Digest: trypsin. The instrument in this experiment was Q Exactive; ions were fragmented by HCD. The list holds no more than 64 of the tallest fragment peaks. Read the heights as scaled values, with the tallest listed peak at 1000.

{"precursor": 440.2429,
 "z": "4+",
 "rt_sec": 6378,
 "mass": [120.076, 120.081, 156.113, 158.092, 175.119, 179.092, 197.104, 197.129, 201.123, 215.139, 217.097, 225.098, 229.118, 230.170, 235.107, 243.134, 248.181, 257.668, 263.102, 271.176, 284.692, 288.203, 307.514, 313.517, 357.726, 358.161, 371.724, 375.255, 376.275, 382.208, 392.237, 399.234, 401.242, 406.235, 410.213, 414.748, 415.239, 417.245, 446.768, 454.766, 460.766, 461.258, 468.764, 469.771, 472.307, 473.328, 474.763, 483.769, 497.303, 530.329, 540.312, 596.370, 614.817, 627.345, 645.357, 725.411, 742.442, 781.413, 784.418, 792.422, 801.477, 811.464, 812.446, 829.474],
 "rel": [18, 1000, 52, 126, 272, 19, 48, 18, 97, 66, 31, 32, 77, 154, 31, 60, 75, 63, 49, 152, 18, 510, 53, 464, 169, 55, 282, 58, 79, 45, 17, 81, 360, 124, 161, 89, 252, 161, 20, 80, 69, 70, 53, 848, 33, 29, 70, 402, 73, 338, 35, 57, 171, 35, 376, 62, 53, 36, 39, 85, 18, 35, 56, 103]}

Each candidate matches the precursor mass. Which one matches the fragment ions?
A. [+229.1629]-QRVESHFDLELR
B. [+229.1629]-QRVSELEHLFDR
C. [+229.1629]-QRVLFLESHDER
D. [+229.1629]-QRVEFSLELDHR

A. Matched b and y ion counts: 14 for A, 5 for B, 3 for C and 5 for D.

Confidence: confident, 99%
What each peak is:
ion	m/z
imm(F)	120.081
y1-NH3	158.092
y1	175.119
internal SH-CO	197.104
internal VE-CO	201.123
internal LE-CO	215.139
internal SH	225.098
internal VE	229.118
intact tag	230.170
internal FD-CO	235.107
internal LE	243.134
b2++	257.668
internal FD	263.102
y2-NH3	271.176
y2	288.203
internal DLE	358.161
b4++	371.724
y3-H2O	399.234
b5-H2O++	406.235
b8+++	410.213
b5++	415.239
y3	417.245
b6-H2O++	474.763
b6++	483.769
b2-NH3	497.303
y4	530.329
b3-NH3	596.370
b8++	614.817
y5-H2O	627.345
y5	645.357
b4-NH3	725.411
b4	742.442
y6	792.422
a5	801.477
b5-H2O	811.464
b5-NH3	812.446
b5	829.474